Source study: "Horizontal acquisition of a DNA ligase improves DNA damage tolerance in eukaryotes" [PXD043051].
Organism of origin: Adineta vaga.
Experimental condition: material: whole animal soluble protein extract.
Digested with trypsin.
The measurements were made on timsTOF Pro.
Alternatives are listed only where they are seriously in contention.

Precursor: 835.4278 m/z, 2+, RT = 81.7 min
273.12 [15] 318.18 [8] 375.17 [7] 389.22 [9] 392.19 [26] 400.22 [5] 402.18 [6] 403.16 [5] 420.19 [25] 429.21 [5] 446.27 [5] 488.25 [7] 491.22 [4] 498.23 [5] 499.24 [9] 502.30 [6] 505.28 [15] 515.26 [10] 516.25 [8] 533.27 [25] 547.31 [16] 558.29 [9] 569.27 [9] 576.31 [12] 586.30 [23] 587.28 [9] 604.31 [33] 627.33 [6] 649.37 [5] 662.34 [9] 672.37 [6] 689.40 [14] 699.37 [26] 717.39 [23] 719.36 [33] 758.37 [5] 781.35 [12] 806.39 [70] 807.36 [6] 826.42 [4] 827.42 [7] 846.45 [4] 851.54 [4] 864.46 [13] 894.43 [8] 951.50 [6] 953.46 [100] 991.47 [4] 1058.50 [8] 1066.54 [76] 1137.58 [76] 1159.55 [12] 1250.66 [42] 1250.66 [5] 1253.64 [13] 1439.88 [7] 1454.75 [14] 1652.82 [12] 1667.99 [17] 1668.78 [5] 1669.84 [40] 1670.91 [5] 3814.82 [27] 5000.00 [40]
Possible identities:
  SQGFLALFSGDTGEIK 99%
Mods: none
Molecular formula: C75H116N18O25
Calculated monoisotopic mass: 1668.8359 Da
Matched intensity: 71%
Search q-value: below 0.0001
Peak assignments:
273.12: b3
318.18: int GFL
389.22: int GFLA
392.19: a4
402.18: b4-H2O
403.16: b4-NH3
420.19: b4
446.27: y4
505.28: a5
515.26: b5-H2O
516.25: b5-NH3
533.27: b5
547.31: y5
576.31: a6
586.30: b6-H2O
587.28: b6-NH3
604.31: b6
662.34: y6
689.40: a7
699.37: y13++
717.39: b7
719.36: y7
806.39: y8
826.42: precursor-H2O++
846.45: b8-H2O
864.46: b8
951.50: b9
953.46: y9
1066.54: y10
1137.58: y11
1250.66: y12
1454.75: y14
1669.84: precursor